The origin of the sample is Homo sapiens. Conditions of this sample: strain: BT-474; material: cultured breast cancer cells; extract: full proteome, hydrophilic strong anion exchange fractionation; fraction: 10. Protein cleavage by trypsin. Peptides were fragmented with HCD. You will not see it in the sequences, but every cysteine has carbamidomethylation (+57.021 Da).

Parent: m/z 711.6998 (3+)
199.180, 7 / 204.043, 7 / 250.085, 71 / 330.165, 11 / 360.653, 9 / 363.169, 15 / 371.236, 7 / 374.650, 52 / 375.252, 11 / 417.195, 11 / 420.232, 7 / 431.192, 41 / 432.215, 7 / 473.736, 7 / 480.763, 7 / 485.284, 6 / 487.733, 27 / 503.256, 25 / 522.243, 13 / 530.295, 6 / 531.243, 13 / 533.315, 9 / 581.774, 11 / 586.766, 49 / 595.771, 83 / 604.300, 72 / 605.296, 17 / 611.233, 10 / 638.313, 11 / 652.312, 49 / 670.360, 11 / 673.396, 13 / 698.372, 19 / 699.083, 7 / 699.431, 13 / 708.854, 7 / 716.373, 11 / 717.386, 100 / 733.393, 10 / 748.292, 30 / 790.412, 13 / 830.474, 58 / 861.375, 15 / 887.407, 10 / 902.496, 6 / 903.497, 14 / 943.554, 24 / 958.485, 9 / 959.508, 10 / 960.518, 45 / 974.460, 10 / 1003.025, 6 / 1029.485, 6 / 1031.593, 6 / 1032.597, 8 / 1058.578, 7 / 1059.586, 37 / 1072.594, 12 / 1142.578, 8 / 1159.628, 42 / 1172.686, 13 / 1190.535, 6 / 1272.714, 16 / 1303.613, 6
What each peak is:
  717.386 y6
  595.771 b10^2
  604.300 y5
  830.474 y7
  374.650 b6^2
  586.766 b10-H2O^2
  652.312 b11^2
  1159.628 y10
  431.192 b7^2
  748.292 b6
  487.733 b8^2
  503.256 y4
  943.554 y8
  1272.714 y11
  861.375 b7
  522.243 b9-H2O^2
  1072.594 y9
  417.195 int. HAAH
  330.165 int. ISE
  611.233 b5
  974.460 b8
  708.854 b12^2
  204.043 b1
  432.215 y3
  1190.535 b10
  1303.613 b11
Likeliest peptide: [Carbamyl]-CQHAAHIISELILTAQER
Confidence: 99%
Close rivals: none found
Modifications: carbamylation on the N-terminus | Chemical formula: C90H149N29O29S | Precursor mass error: -1.0 ppm | Intensity explained: 61% | Organism: Homo sapiens | Measured neutral mass: 2132.078 Da